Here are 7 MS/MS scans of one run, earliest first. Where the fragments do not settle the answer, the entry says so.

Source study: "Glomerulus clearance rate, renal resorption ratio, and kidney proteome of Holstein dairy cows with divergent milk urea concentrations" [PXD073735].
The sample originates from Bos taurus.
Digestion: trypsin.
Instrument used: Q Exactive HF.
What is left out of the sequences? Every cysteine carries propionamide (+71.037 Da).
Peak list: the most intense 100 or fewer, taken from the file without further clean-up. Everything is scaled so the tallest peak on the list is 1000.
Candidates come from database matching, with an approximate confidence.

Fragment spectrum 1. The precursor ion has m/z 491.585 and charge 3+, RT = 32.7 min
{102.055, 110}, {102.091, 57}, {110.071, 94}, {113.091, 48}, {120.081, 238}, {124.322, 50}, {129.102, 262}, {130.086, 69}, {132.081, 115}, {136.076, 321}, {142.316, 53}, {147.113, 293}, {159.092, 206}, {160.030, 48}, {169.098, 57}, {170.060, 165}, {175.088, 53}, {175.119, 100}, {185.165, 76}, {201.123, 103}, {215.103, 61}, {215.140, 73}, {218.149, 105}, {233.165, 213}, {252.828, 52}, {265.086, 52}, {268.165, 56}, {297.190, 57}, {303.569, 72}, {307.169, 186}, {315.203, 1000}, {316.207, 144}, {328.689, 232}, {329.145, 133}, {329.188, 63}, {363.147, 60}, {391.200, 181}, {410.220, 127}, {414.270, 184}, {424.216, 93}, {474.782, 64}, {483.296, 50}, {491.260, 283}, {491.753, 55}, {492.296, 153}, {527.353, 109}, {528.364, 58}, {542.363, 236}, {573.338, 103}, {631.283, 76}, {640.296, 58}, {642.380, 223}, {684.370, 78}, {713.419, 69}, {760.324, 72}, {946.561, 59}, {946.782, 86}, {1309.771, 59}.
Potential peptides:
1. WKNSDEADLVPAK (99%)
Formula: C65H101N17O22
Monoisotopic mass: 1471.7307 Da
Cleavages seen: 8 of 12
Fragment assignments:
| m/z | ion |
|---|---|
| 147.113 | y1 |
| 218.149 | y2 |
| 315.203 | y3 |
| 414.270 | y4 |
| 527.353 | y5 |
| 642.380 | y6 |
| 713.419 | y7 |
| 631.283 | b5 |
| 760.324 | b6 |
| 129.102 | y1-H2O |
| 130.086 | y1-NH3 |
| 201.123 | y2-NH3 |
| 297.190 | y3-H2O |
| 268.165 | internal VPA |
| 102.055 | imm. E |
| 159.092 | imm. W |
| 316.207 | y3 isotope |

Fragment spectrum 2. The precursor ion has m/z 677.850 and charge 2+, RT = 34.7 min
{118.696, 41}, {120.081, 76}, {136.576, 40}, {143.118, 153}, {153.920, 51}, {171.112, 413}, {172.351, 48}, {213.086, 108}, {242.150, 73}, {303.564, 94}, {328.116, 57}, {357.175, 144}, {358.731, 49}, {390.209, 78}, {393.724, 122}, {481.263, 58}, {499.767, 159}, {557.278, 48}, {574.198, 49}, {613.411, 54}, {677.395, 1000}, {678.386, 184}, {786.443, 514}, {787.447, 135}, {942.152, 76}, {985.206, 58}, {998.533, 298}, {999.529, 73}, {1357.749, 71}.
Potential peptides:
1. VAADPDPSLVSQR (90%)
Formula: C57H95N17O21
Monoisotopic mass: 1353.6888 Da
Cleavages seen: 5 of 12
Protein: Inositol oxygenase (MIOX, A7MBE4)
Fragment assignments:
| m/z | ion |
|---|---|
| 390.209 | y3 |
| 786.443 | y7 |
| 393.724 | y7(2+) |
| 998.533 | y9 |
| 499.767 | y9(2+) |
| 557.278 | y10(2+) |
| 171.112 | b2 |
| 242.150 | b3 |
| 357.175 | b4 |
| 143.118 | a2 |
| 213.086 | internal DP |
| 787.447 | y7 isotope |
| 999.529 | y9 isotope |

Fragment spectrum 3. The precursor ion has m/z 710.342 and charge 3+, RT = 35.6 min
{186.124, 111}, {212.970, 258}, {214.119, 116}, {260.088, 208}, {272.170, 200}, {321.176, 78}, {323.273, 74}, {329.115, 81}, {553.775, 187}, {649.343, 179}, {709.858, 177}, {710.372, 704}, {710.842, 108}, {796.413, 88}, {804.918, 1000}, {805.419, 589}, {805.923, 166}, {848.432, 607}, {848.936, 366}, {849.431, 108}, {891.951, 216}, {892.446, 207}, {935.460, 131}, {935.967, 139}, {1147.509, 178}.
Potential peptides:
1. SGDSSSPVDRPELEAASPATR (90%)
Formula: C86H141N27O36
Monoisotopic mass: 2128.0033 Da
Cleavages seen: 5 of 20
Protein: Zinc finger C3HC-type containing 1 (ZC3HC1, Q3SZH2)
Fragment assignments:
| m/z | ion |
|---|---|
| 649.343 | y12(2+) |
| 804.918 | y15(2+) |
| 848.432 | y16(2+) |
| 891.951 | y17(2+) |
| 935.460 | y18(2+) |
| 260.088 | b3 |
| 214.119 | y4-NH3(2+) |
| 796.413 | y15-NH3(2+) |
| 805.419 | y15(2+) isotope |
| 805.923 | y15(2+) 2nd isotope |
| 848.936 | y16(2+) isotope |
| 849.431 | y16(2+) 2nd isotope |
| 892.446 | y17(2+) isotope |
| 935.967 | y18(2+) isotope |

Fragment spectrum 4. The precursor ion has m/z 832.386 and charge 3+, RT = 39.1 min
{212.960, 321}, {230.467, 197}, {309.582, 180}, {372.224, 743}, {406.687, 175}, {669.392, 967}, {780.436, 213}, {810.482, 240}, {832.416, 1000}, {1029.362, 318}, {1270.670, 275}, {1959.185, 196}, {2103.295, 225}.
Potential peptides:
1. QGHSDNCDTPVGSESLQPSLPQK (60%)
2. something unlisted (40%)
Fragment assignments:
| m/z | ion |
|---|---|
| 372.224 | y3 |
| 669.392 | y6 |
| 1270.670 | y12 |
| 1029.362 | b9 |
| 780.436 | y7-NH3 |

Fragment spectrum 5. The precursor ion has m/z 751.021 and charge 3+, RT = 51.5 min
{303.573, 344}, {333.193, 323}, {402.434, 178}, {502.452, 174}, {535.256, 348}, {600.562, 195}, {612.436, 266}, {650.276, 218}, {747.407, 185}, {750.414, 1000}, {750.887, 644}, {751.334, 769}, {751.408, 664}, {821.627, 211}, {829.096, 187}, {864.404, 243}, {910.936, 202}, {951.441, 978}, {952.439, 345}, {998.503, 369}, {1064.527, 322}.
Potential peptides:
1. QSNSKYAASSYLSLTDSDWK (90%)
Formula: C98H147N25O36
Monoisotopic mass: 2250.0441 Da
Cleavages seen: 6 of 19
Fragment assignments:
| m/z | ion |
|---|---|
| 333.193 | y2 |
| 535.256 | y4 |
| 650.276 | y5 |
| 864.404 | y7 |
| 951.441 | y8 |
| 1064.527 | y9 |
| 952.439 | y8 isotope |

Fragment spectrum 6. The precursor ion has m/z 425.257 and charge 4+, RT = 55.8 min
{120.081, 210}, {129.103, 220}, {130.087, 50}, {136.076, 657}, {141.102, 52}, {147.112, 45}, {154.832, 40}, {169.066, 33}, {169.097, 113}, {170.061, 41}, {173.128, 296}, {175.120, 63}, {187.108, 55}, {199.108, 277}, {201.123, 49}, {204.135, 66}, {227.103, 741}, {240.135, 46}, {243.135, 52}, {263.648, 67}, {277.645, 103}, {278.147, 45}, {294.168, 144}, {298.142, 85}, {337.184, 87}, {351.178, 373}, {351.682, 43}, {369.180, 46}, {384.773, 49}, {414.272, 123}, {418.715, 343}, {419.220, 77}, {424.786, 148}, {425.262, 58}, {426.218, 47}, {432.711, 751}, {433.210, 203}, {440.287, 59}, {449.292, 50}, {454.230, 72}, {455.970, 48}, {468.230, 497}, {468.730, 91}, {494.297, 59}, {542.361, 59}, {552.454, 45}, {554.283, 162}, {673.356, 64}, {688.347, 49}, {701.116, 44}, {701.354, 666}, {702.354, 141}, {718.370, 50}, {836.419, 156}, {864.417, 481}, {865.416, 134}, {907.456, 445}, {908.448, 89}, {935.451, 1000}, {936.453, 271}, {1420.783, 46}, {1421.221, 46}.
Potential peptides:
1. SLEKETLELLKPIGK (90%)
Formula: C77H136N18O24
Monoisotopic mass: 1696.9975 Da
Cleavages seen: 8 of 14
Protein: Nestin (NES, A0AAA9SDR8)
Fragment assignments:
| m/z | ion |
|---|---|
| 147.112 | y1 |
| 204.135 | y2 |
| 414.272 | y4 |
| 542.361 | y5 |
| 384.773 | y7(2+) |
| 449.292 | y8(2+) |
| 201.123 | b2 |
| 688.347 | b6 |
| 129.103 | y1-H2O |
| 130.087 | y1-NH3 |
| 187.108 | y2-NH3 |
| 440.287 | y8-H2O(2+) |
| 173.128 | a2 |

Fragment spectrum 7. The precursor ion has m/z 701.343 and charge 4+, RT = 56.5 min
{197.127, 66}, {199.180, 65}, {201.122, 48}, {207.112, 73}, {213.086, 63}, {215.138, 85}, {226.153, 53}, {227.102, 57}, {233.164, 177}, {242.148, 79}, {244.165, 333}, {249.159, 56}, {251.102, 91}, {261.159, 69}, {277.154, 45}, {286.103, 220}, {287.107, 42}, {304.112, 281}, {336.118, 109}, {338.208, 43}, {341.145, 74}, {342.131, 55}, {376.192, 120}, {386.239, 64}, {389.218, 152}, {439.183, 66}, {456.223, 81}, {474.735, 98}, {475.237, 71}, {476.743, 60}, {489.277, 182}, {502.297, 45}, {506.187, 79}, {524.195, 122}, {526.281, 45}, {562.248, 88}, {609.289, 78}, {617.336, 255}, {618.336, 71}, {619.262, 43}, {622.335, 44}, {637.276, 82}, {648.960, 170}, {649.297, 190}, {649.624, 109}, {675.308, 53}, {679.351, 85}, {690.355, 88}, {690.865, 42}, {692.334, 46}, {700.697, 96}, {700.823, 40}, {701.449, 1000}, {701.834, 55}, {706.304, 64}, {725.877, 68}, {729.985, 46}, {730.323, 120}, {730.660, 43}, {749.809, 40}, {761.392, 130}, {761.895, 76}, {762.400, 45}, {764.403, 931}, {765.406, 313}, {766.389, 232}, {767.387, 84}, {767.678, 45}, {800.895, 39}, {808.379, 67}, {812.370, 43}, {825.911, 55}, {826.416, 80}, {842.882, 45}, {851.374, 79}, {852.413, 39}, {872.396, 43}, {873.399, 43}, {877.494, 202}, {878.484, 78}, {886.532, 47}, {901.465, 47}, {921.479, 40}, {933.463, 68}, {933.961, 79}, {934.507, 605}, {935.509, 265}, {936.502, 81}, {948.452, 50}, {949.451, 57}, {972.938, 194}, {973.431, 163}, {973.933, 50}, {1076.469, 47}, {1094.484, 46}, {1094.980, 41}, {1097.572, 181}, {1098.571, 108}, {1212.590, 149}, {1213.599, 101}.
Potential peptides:
1. FLQLLAGDPYSEKDAQDVHCDAAPK (99%)
Formula: C123H188N32O41S
Monoisotopic mass: 2801.3330 Da
Cleavages seen: 12 of 24
Protein: Biotinidase (BTD, A6QQ07)
Fragment assignments:
| m/z | ion |
|---|---|
| 244.165 | y2 |
| 386.239 | y4 |
| 675.308 | y6 |
| 812.370 | y7 |
| 456.223 | y8(2+) |
| 842.882 | y15(2+) |
| 562.248 | y15(3+) |
| 972.938 | y17(2+) |
| 648.960 | y17(3+) |
| 706.304 | y19(3+) |
| 1094.484 | y20(2+) |
| 729.985 | y20(3+) |
| 767.678 | y21(3+) |
| 261.159 | b2 |
| 389.218 | b3 |
| 502.297 | b4 |
| 226.153 | y2-H2O |
| 233.164 | a2 |
| 649.297 | y17(3+) isotope |
| 973.431 | y17(2+) isotope |
| 973.933 | y17(2+) 2nd isotope |
| 1094.980 | y20(2+) isotope |
Probably co-isolated: STDYGIFQINSR [z=2] - b3 304.112, y3 376.192, y4 489.277, b5 524.195, y5 617.336, b6 637.276, y6 764.403, y8 934.507, y9 1097.572, y10 1212.590